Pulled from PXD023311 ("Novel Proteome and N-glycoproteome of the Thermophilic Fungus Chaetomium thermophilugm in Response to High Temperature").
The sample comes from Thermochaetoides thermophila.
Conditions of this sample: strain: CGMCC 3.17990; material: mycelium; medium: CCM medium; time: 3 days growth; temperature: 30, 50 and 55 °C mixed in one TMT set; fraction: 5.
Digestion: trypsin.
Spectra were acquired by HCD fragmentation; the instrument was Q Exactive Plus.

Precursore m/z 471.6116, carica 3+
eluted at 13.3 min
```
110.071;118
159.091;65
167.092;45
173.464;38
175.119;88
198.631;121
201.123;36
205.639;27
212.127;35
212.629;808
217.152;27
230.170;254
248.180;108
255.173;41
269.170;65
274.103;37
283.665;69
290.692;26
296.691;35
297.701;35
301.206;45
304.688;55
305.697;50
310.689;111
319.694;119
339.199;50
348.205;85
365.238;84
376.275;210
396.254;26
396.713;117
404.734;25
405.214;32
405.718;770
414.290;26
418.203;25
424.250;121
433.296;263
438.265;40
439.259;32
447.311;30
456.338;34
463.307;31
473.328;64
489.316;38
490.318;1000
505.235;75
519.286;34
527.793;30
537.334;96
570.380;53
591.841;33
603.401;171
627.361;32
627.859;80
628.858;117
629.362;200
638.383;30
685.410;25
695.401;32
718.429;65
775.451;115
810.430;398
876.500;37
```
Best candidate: [TMT6plex]-H[Carbamidomethyl]LTGDLGGK[TMT6plex], fairly high
PTMs: a TMT 6/10/11-plex tag on the N-terminus, carbamidomethylation on H1 and a TMT 6/10/11-plex tag on K9
Calculated mass: 1411.8189 Da
Backbone bonds with an ion: 8 of 8
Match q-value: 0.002
From protein: Isocitrate dehydrogenase [NAD] subunit 2, mitochondrial (CTHT_0033640, G0S5U4)
Taxon: Chaetomium thermophilum
Precursor neutral mass: 1411.813 Da
Stretches of unproven order: none
Assignments:
m/z 110.071: immonium H
m/z 212.629: b1(2+)
m/z 217.152: y2(2+)
m/z 230.170: tag ion
m/z 269.170: b2(2+)
m/z 274.103: int TGD
m/z 310.689: b3-18(2+)
m/z 319.694: b3(2+)
m/z 339.199: b4-18(2+)
m/z 348.205: b4(2+)
m/z 376.275: y1
m/z 396.254: a1
m/z 396.713: b5-18(2+)
m/z 405.718: b5(2+)
m/z 424.250: b1
m/z 433.296: y2
m/z 490.318: y3
m/z 519.286: b8(2+)
m/z 537.334: b2
m/z 603.401: y4
m/z 638.383: b3
m/z 695.401: b4
m/z 718.429: y5
m/z 775.451: y6
m/z 810.430: b5
m/z 876.500: y7